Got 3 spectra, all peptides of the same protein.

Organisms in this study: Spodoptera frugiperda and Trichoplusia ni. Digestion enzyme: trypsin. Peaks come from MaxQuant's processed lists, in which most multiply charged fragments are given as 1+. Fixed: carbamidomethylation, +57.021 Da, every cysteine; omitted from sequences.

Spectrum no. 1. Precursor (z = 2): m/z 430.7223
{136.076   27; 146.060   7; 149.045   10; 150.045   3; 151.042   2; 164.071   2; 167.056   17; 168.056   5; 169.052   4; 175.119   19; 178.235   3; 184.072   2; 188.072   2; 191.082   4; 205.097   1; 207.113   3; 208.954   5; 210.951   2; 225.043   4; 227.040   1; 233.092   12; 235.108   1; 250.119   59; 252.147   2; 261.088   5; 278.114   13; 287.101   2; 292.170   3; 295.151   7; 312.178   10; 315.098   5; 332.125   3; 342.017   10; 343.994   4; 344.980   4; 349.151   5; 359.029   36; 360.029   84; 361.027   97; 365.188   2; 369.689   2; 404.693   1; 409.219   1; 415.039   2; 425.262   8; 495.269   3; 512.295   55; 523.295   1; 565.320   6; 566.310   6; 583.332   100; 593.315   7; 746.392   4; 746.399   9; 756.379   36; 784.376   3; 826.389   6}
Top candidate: NYASLHR
Conf.: almost certain
Also possible: none
Assignments: 136.076 immonium Y, 175.119 y1, 207.113 YA-CO internal, 235.108 YA internal, 250.119 a2, 261.088 b2-NH3, 278.114 b2, 292.170 y5^2, 295.151 y2-NH3, 312.178 y2, 332.125 b3-NH3, 349.151 b3, 365.188 y6-NH3^2, 409.219 ASLH internal, 425.262 y3, 495.269 y4-NH3, 512.295 y4, 565.320 y5-H2O, 566.310 y5-NH3, 583.332 y5, 746.392 y6

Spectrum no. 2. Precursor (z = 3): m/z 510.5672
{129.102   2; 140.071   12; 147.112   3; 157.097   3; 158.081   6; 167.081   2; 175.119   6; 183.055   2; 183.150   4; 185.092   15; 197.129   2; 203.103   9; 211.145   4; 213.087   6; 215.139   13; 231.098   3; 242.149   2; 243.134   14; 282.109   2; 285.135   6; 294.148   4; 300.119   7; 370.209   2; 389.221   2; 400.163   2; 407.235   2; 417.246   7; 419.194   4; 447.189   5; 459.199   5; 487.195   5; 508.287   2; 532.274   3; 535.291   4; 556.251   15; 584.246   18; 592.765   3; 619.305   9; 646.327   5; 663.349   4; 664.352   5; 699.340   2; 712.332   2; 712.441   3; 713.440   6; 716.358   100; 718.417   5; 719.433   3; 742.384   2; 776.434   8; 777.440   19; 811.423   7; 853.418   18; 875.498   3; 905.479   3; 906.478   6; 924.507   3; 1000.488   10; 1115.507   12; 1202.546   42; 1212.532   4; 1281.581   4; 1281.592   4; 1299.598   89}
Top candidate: ETPSDFHPSDLER
Conf.: almost certain
Also possible: none
Assignments: 157.097 PS-CO internal, 167.081 PS-H2O internal, 175.119 y1, 185.092 PS internal, 203.103 a2, 213.087 b2-H2O, 215.139 LE-CO internal, 231.098 b2, 243.134 LE internal, 282.109 PSD-H2O internal, 285.135 FH internal, 300.119 PSD internal, 400.163 DFH internal, 417.246 y3, 447.189 PSDF internal, 487.195 SDFH internal, 532.274 y4, 584.246 PSDFH internal, 592.765 y10-H2O^2, 619.305 y5, 716.358 y6, 853.418 y7, 1000.488 y8, 1115.507 y9, 1202.546 y10, 1281.581 y11-H2O, 1299.598 y11

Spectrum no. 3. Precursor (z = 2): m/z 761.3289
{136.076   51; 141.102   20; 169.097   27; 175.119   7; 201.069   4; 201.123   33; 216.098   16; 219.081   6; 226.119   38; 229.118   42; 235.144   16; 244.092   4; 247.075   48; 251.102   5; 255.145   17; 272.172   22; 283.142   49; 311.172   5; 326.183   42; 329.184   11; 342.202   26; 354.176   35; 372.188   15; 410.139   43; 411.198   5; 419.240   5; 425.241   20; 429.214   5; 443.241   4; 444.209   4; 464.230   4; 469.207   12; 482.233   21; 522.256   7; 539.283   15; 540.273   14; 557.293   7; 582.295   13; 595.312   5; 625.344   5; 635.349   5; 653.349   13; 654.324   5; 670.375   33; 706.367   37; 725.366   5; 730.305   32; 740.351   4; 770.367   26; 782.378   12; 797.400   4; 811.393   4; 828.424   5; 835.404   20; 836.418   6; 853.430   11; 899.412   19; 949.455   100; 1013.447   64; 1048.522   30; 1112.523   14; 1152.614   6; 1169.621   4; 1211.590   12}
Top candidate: MDYVNEGM[Oxidation]FFPR
Conf.: almost certain
Also possible: none
Assignments: 136.076 immonium Y, 175.119 y1, 219.081 a2, 247.075 b2, 255.145 y2-NH3, 272.172 y2, 410.139 b3, 419.240 y3, 706.367 y6-CH4SO, 770.367 y6, 899.412 y7, 949.455 y8-CH4SO, 1013.447 y8, 1048.522 y9-CH4SO, 1112.523 y9, 1211.590 y10-CH4SO

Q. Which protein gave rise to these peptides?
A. Motile sperm domain-containing protein 2-like (LOC113508904, A0A7E5X5J5, Trichoplusia ni).

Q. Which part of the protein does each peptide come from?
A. ETPSDFHPSDLER (17-29), MDYVNEGMFFPR (76-87), NYASLHR (408-414).

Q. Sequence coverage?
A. Coverage: 32 of 454 residues, 7%.